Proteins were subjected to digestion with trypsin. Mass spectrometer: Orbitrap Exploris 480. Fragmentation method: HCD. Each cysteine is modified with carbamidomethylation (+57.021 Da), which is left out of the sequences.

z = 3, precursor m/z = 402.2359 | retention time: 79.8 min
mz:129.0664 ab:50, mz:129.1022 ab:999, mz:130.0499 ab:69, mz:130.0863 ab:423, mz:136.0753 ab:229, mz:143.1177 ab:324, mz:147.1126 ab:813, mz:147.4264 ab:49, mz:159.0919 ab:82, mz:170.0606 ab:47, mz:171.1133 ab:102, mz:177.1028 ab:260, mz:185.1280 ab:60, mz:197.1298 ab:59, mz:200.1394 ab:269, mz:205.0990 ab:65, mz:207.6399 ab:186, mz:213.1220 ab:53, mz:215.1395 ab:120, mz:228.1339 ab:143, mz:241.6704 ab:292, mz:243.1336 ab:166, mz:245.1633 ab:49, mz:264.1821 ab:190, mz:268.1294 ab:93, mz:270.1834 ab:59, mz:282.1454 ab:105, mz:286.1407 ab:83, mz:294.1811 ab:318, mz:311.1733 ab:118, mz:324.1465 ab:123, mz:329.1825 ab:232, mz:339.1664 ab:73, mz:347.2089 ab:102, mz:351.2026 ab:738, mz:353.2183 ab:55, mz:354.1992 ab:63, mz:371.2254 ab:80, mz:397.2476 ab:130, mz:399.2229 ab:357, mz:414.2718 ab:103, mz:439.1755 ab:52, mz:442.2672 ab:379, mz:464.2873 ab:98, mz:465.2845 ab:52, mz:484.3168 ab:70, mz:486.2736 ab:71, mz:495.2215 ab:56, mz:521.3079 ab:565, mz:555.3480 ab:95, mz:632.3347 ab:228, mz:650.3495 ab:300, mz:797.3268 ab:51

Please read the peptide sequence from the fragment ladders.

The precursor is at m/z 402.2359, its charge is 3+, and its neutral mass is 1203.686 Da.

Starting from water plus a proton (19.018), the y series reads from the C-terminus:
y1 147.1126: +128.0948 = K
y2 294.1811: +147.0685 = F
y3 351.2026: +57.0215 = G
y4 464.2873: +113.0847 = L/I
y5 521.3079: +57.0206 = G
y6 650.3495: +129.0416 = E
Intact peptide (MH+) less the final y ion: 554.34 = an unassigned stretch

b ladder, starting at 1.007 for a proton, read from the N-terminus:
b2 200.1394: +199.1321 = a gap that could be A + K
b3 329.1825: +129.0431 = E
b4 442.2672: +113.0847 = L/I
b5 555.3480: +113.0808 = L/I

Combined: [199.1321]ELLEGLGFK. These steps give only the mass of each gap. Any L could be I.

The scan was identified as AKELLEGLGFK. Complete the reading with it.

The gap of 199.1321 is AK, calculated 199.132.
Its calculated mass is 1203.686 Da, and the precursor gives 1203.686.

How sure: almost certain
Peaks accounted for: y1-H2O (129.10), y1-NH3 (130.09), int(GL-CO) (143.12), y1 (147.11), int(GL) (171.11), int(GF-CO) (177.10), b2 (200.14), int(GF) (205.10), b4-NH3++ (213.12), int(EL-CO) (215.14), int(GLG) (228.13), int(EL) (243.13), y2 (294.18), b3-H2O (311.17), b3 (329.18), y3 (351.20), a4 (414.27), b4 (442.27), y4 (464.29), y5 (521.31), b5 (555.35), y6-H2O (632.33), y6 (650.35)